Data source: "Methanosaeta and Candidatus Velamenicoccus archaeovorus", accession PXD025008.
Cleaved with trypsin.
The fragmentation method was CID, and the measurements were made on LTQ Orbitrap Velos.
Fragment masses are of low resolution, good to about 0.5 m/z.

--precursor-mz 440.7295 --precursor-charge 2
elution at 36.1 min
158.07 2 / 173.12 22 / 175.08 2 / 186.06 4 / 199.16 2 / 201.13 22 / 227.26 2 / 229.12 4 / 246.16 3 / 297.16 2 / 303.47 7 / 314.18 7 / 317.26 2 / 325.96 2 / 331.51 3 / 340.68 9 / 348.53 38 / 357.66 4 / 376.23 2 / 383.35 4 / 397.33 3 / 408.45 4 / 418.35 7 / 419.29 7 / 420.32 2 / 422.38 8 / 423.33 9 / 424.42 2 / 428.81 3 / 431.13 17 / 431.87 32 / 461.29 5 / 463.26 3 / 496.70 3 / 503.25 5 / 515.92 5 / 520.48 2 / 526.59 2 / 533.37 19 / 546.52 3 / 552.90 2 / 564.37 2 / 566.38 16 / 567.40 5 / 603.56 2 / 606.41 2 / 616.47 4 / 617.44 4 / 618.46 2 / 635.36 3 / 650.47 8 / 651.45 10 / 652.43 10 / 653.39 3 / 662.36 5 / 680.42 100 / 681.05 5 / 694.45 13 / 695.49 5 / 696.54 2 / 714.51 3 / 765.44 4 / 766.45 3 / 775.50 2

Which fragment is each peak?
246.16 -> y2 +AR, 317.26 -> y3 +A, 418.35 -> y4 +T, 533.37 -> y5 +D, 680.42 -> y6 +F, 340.68 -> y6++, 201.13 -> b2 +SL, 463.26 -> b4 +FD, 564.37 -> b5 +T, 635.36 -> b6 +A, 775.50 -> y7-H2O, 617.44 -> b6-H2O, 173.12 -> a2, 431.87 -> precursor-H2O++, 618.46 -> b6-H2O iso1

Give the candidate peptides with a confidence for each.
SLFDTAAR
Estimated confidence: very high, 99%
Other candidates: none

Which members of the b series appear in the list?
b2, b4, b5 and b6.

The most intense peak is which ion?
m/z 680.42 = y6; the last 6 residues (FDTAAR), charge 1+.

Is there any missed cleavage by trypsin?
No, none.